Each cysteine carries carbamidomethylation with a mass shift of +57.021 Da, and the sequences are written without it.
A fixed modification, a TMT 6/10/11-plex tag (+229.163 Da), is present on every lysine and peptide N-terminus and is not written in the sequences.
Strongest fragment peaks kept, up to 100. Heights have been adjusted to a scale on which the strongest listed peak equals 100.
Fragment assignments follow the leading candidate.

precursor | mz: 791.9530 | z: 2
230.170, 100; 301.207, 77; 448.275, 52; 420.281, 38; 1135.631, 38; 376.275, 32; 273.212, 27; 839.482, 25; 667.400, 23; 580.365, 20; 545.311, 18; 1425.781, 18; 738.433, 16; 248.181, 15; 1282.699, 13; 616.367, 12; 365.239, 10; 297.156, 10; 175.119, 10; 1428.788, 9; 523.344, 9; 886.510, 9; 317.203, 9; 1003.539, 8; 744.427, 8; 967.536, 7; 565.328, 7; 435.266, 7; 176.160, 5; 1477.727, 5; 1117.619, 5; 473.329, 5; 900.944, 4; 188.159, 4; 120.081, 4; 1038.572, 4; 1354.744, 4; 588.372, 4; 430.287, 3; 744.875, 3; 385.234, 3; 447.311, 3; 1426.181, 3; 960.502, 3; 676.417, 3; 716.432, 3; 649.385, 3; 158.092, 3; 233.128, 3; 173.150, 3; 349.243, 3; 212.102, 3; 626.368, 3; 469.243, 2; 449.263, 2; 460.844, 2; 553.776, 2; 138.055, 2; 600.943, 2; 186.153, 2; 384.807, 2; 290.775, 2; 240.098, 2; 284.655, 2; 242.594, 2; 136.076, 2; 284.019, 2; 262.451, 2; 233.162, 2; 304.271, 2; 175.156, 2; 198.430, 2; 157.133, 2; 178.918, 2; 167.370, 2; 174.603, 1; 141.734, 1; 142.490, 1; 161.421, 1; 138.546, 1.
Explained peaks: 120.081 is F immonium | 230.170 is cleaved tag | 273.212 is a1 | 297.156 is internal PAQ | 301.207 is b1 | 376.275 is y1 | 420.281 is a2 | 448.275 is b2 | 469.243 is internal PAQTA | 523.344 is y2 | 580.365 is y3 | 588.372 is a4 | 616.367 is b4 | 649.385 is y4-H2O | 667.400 is y4 | 716.432 is a5 | 738.433 is y5 | 744.427 is b5 | 839.482 is y6 | 967.536 is y7 | 1003.539 is b8 | 1038.572 is y8 | 1117.619 is y9-H2O | 1135.631 is y9 | 1282.699 is y10
Best candidate: AFPAQTASGFK (secure, 99%)
Theoretical neutral mass: 1581.8921 Da
Precursor mass error: -0.4 ppm
Backbone bonds with an ion: 10 of 10
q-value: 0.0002
From protein: BAR/IMD domain-containing adapter protein 2 (BAIAP2, Q9UQB8)
Protein positions: 477-487
Organism: Homo sapiens

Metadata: Sample organism: Homo sapiens. Sample conditions: material: lung tissue; clinical group: never-smoker lung adenocarcinoma without EGFR or ALK alteration; extract: tryptic peptides, high-pH reversed-phase fraction, global proteome; fraction: 19. The sample was digested using trypsin. The spectra come from Q Exactive, and fragmentation was by HCD.